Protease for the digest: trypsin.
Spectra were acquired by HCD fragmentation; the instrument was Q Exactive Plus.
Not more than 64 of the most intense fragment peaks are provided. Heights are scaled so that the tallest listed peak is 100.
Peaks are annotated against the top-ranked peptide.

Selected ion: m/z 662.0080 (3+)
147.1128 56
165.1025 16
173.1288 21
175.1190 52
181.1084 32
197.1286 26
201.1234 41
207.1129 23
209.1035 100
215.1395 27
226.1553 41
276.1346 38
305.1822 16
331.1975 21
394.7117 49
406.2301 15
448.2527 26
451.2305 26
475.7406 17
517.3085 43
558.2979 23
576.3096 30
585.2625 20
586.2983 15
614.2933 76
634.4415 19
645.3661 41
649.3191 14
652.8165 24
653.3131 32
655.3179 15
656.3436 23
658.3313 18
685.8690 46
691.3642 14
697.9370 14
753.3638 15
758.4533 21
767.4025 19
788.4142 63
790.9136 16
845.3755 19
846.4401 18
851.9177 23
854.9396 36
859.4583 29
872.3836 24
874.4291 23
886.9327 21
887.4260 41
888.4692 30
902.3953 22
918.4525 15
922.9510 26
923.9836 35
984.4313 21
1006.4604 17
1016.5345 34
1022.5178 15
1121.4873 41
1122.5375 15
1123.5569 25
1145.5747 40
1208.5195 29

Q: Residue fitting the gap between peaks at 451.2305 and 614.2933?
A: Delta = 163.0628; match: tyrosine (Y) (residue mass 163.0633).

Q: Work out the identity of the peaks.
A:
- 175.1190: y1
- 517.3085: y4
- 645.3661: y5
- 758.4533: y6
- 1016.5345: y8
- 1145.5747: y9
- 685.8690: y11++
- 767.4025: y12++
- 888.4692: y14++
- 923.9836: y15++
- 209.1035: b2
- 451.2305: b4
- 614.2933: b5
- 475.7406: b8-H2O++
- 181.1084: a2
- 586.2983: a5
- 656.3436: precursor-NH3+++

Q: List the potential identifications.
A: HAEIYPKEEELQTIQR (confidence 0.99)